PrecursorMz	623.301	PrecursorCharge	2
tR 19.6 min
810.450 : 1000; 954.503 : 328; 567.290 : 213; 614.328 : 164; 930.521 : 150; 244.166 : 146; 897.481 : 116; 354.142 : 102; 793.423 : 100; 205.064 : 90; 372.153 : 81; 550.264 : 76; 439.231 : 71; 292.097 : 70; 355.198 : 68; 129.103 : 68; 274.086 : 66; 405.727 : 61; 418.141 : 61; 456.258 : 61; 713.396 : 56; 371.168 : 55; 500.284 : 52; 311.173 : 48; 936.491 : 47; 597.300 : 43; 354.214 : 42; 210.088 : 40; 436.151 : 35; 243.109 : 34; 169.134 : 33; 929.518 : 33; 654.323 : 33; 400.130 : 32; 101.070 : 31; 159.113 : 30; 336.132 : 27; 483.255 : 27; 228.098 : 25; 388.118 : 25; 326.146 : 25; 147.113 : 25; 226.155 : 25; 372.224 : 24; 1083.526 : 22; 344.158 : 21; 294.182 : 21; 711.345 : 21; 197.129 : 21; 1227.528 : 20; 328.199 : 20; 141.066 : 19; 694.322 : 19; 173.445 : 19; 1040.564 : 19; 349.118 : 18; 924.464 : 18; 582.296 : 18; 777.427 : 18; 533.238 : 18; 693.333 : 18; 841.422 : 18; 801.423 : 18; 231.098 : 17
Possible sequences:
#1 GSM[Oxidation]GSPVNQQPK [0.99]
Theoretical neutral mass: 1244.5819 Da; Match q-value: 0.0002; Protein: Protein FAM219A (FAM219A, Q8IW50); Protein positions: 68-79; Organism: Homo sapiens; Measured neutral mass: 1244.587 Da; Residues the ladder does not order: G1-M3
Marked peaks: 101.07 [Q immonium] | 129.10 [y1-18] | 147.11 [y1] | 169.13 [int. PV-28] | 197.13 [int. PV] | 205.06 [int. M[Oxidation]G] | 226.16 [y2-18] | 228.10 [b3-64] | 243.11 [int. NQ] | 244.17 [y2] | 274.09 [b3-18] | 292.10 [b3] | 311.17 [int. PVN] | 349.12 [b4] | 354.21 [y3-18] | 355.20 [y3-17] | 371.17 [int. NQQ] | 372.15 [b5-64] | 372.22 [y3] | 405.73 [y7^2] | 418.14 [b5-18] | 436.15 [b5] | 439.23 [int. PVNQ] | 483.26 [y4-17] | 500.28 [y4] | 567.29 [int. PVNQQ] | 597.30 [y5-17] | 614.33 [y5] | 713.40 [y6] | 793.42 [y7-17] | 810.45 [y7] | 897.48 [y8] | 936.49 [y9-18] | 954.50 [y9] | 1083.53 [y10-18]

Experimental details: Taxonomy: Homo sapiens. Note that the peptides were measured with no protease digestion. Mass spectrometer: Orbitrap Fusion.